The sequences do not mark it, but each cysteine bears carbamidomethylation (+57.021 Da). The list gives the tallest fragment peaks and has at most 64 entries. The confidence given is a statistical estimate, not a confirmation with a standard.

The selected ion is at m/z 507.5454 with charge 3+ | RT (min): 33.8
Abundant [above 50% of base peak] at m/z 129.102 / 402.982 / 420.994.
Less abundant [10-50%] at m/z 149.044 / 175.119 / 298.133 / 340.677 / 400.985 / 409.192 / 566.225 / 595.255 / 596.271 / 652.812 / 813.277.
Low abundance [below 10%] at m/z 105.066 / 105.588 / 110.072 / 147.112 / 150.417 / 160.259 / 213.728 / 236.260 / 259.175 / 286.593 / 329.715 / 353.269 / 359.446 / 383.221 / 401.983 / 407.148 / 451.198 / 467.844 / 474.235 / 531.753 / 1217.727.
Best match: DRHEGISCDSCGK, almost certain, 99%
Modified residues: only the fixed ones
Monoisotopic mass: 1519.6144 Da
Error: -0.0 ppm
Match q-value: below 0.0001
Protein match: RING-type E3 ubiquitin transferase (TRIADDRAFT_58619, B3S372)
Position in protein: 5-17
Fragment ions: 147.112 = y1, 451.198 = y4, 566.225 = y5, 813.277 = y7, 407.148 = y7++, 409.192 = b3, 595.255 = b5, 298.133 = b5++, 129.102 = y1-H2O, 110.072 = imm(H)

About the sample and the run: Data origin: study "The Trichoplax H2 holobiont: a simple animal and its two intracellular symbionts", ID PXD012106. The sample was taken from Trichoplax sp. H2. Recorded for this sample: material: whole animals. Proteolytic enzyme: trypsin. Mass spectrometer: Q Exactive. Fragmentation method: HCD.